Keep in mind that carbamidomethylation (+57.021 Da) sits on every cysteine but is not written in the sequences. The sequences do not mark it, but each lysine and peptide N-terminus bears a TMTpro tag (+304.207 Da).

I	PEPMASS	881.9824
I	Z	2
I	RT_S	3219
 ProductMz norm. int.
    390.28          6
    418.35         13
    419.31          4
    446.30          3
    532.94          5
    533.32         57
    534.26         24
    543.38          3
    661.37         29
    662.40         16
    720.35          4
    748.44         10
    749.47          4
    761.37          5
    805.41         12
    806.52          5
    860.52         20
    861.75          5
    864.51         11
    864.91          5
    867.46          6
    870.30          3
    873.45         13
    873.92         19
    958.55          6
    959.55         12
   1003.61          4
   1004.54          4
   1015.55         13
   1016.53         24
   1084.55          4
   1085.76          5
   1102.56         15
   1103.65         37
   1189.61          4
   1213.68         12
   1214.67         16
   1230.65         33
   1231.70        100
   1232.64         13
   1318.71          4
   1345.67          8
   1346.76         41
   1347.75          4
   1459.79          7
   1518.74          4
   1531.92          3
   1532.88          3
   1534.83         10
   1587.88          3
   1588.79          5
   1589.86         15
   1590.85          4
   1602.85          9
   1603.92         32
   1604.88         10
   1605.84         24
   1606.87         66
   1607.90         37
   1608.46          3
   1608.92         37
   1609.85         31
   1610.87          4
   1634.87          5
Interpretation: LDQSGPTVSQTVAR (99%)
Mods: only the fixed ones | Mass error: -2.4 ppm | Explained intensity: 30% | Cleavages seen: 8 of 13 | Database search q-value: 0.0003 | Residues whose order the peaks leave open: Q3-S4, P6-T7, V8-S9, T11-A13
Assigned peaks: 390.28: a1, 418.35: b1, 419.31: b1 iso1, 446.30: y4, 533.32: b2, 534.26: b2 iso1, 661.37: y6 or b3, 720.35: a4, 748.44: b4, 749.47: b4 iso1, 805.41: b5, 806.52: b5 iso1, 873.92: parent-NH3^2, 958.55: y9, 1003.61: b7, 1015.55: y10, 1102.56: y11 or b8, 1189.61: b9, 1213.68: y12-NH3, 1230.65: y12, 1345.67: y13, 1588.79: b13

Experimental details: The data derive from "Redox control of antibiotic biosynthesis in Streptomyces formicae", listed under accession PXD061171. The biological material was derived from Streptomyces formicae. Sample conditions: material: whole-cell biomass; medium: SFM agar; time: 5 days growth. Digest: trypsin. Instrument: Orbitrap Eclipse; fragmentation: CID. Fragments were measured at unit resolution, so match them within 0.5 m/z.